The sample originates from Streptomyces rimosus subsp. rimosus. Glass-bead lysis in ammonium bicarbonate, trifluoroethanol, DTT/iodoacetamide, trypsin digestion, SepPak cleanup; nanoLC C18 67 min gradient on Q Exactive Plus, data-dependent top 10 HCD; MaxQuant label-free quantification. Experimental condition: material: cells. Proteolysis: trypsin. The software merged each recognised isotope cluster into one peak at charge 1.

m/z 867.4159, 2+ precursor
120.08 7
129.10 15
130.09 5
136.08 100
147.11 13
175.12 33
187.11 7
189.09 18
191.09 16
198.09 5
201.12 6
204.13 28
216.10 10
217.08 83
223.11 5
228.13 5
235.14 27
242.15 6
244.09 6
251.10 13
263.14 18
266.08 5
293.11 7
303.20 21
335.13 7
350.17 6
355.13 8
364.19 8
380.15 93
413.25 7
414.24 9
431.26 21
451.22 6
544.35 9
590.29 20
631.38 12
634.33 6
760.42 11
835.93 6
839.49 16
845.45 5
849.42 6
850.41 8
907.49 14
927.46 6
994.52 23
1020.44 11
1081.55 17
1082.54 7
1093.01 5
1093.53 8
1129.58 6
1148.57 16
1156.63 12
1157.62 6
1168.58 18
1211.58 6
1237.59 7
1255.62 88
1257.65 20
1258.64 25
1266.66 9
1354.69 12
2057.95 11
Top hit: SEYVSSSSFESLQVGK
ID confidence: 0.99
Molecular formula: C75H116N18O29
Precursor mass error: +1.0 ppm
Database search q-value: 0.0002
Species: Streptomyces rimosus
Measured neutral mass: 1732.817 Da
Peak identities:
120.08: F immonium
129.10: y1-H2O
130.09: y1-NH3
136.08: Y immonium
147.11: y1
187.11: y2-NH3
189.09: a2
201.12: internal SL
204.13: y2
217.08: b2
228.13: internal QV
235.14: internal YV-CO
242.15: internal LQ
263.14: internal YV
293.11: internal EY
303.20: y3
350.17: internal YVS
380.15: b3
413.25: y4-H2O
414.24: y4-NH3
431.26: y4
544.35: y5
631.38: y6
760.42: y7
907.49: y8
994.52: y9
1081.55: y10
1168.58: y11
1255.62: y12
1354.69: y13